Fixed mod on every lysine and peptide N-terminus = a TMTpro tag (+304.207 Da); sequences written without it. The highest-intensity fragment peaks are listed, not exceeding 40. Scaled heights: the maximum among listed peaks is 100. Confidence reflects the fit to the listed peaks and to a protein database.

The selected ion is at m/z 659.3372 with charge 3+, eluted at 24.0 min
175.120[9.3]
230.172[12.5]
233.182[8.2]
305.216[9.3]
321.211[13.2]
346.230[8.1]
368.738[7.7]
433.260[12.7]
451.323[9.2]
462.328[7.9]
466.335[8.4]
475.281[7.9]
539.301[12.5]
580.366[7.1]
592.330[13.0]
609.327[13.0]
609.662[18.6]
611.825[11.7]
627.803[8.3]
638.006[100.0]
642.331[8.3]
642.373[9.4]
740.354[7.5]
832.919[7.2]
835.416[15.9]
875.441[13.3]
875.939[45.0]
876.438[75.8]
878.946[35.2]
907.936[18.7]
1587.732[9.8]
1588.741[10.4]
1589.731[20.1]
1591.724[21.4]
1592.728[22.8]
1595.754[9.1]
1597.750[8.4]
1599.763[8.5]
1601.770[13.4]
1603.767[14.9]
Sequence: SAEGGEM[Oxidation]EEREK
Probability correct: 90%
Modifications: oxidation on M7 | Molecular formula: C68[13C]14H136N18[15N]4O31S
Identified fragments: 451.323: y1+, 580.366: y2+, 368.738: y3++, 433.260: y4++, 592.330: b3+, 835.416: b6+, 638.006: p-CH4SO+++, 305.216: cleaved tag

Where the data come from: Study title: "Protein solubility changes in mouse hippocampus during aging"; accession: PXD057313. Species: Mus musculus. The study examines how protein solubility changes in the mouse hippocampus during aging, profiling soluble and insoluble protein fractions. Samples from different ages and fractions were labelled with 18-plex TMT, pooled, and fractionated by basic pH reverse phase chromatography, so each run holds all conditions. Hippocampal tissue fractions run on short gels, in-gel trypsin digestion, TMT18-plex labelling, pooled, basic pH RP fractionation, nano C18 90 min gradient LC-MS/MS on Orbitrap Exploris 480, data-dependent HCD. Experimental condition: run type: fraction series; material: hippocampus; fraction: 15. The sample was digested using trypsin. Recorded with HCD fragmentation (instrument: Orbitrap Exploris 480).